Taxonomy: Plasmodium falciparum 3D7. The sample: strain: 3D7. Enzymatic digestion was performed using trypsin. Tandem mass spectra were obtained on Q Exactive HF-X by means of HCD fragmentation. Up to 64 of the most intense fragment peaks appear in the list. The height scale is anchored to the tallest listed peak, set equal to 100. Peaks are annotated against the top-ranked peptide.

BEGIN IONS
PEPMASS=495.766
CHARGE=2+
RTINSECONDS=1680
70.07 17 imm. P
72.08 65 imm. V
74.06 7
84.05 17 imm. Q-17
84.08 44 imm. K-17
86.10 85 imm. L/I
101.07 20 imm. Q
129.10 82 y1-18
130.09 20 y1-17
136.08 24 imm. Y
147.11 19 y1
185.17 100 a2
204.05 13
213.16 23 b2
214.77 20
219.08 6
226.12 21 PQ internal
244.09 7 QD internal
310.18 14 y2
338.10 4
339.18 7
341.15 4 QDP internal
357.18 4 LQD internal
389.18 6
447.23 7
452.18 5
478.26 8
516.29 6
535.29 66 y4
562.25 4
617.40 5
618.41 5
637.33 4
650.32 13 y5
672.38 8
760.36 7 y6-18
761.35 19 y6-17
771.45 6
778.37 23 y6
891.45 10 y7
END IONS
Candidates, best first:
1. VLQDPQYK | 99%
Modifications: none | Cleavages seen: 6 of 7 | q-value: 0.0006 | Source protein: Glycogen synthase kinase 3 (PF3D7_0312400, O77344) | Taxon: Plasmodium falciparum | Order not fixed by the main ion series: P5-Q6